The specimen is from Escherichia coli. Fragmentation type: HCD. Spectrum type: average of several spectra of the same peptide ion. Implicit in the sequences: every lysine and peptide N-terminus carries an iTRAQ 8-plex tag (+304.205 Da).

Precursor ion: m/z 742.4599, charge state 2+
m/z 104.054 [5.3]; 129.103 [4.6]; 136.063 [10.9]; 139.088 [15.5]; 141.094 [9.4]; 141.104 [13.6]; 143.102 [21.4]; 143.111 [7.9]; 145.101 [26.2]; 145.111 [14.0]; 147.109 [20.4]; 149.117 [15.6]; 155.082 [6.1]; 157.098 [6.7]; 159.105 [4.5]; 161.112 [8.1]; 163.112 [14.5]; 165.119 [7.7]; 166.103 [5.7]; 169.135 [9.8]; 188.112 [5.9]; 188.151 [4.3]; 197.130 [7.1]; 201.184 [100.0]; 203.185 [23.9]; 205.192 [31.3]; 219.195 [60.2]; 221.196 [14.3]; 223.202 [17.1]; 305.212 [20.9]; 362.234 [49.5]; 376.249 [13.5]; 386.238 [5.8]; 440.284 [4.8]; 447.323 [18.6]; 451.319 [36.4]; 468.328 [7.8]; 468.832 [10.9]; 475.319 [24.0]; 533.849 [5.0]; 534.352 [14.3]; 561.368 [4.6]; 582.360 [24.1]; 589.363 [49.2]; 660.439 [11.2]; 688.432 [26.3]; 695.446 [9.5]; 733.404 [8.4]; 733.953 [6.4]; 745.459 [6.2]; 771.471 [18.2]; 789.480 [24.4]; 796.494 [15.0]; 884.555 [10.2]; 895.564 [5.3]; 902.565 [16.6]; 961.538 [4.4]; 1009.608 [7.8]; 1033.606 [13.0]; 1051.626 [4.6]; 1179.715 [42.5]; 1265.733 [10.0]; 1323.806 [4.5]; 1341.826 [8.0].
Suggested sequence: GLNVTIMK (secure, 99%)
Monoisotopic mass: 1482.9053 Da | Backbone bonds with an ion: 7 of 7 | Order not shown by the fragments: none
Matched peaks:
m/z 104.054 [5.3] <immonium M>; 129.103 [4.6] <unknown>; 136.063 [10.9] <unknown>; 139.088 [15.5] <unknown>; 141.094 [9.4] <unknown>; 141.104 [13.6] <unknown>; 143.102 [21.4] <unknown>; 143.111 [7.9] <unknown>; 145.101 [26.2] <unknown>; 145.111 [14.0] <unknown>; 147.109 [20.4] <unknown>; 149.117 [15.6] <unknown>; 155.082 [6.1] <unknown>; 157.098 [6.7] <unknown>; 159.105 [4.5] <unknown>; 161.112 [8.1] <unknown>; 163.112 [14.5] <unknown>; 165.119 [7.7] <unknown>; 166.103 [5.7] <unknown>; 169.135 [9.8] <unknown>; 188.112 [5.9] <unknown>; 188.151 [4.3] <unknown>; 197.130 [7.1] <unknown>; 201.184 [100.0] <unknown>; 203.185 [23.9] <unknown>; 205.192 [31.3] <unknown>; 219.195 [60.2] <unknown>; 221.196 [14.3] <unknown>; 223.202 [17.1] <unknown>; 305.212 [20.9] <cleaved tag>; 362.234 [49.5] <b1>; 376.249 [13.5] <unknown>; 386.238 [5.8] <unknown>; 440.284 [4.8] <unknown>; 447.323 [18.6] <a2>; 451.319 [36.4] <y1>; 468.328 [7.8] <unknown>; 468.832 [10.9] <unknown>; 475.319 [24.0] <b2>; 533.849 [5.0] <unknown>; 534.352 [14.3] <unknown>; 561.368 [4.6] <a3>; 582.360 [24.1] <y2>; 589.363 [49.2] <b3>; 660.439 [11.2] <a4>; 688.432 [26.3] <b4>; 695.446 [9.5] <y3>; 733.404 [8.4] <unknown>; 733.953 [6.4] <prec-NH3(2+)>; 745.459 [6.2] <unknown>; 771.471 [18.2] <b5-H2O>; 789.480 [24.4] <b5>; 796.494 [15.0] <y4>; 884.555 [10.2] <b6-H2O>; 895.564 [5.3] <y5>; 902.565 [16.6] <b6>; 961.538 [4.4] <unknown>; 1009.608 [7.8] <y6>; 1033.606 [13.0] <b7>; 1051.626 [4.6] <unknown>; 1179.715 [42.5] <unknown>; 1265.733 [10.0] <unknown>; 1323.806 [4.5] <unknown>; 1341.826 [8.0] <unknown>.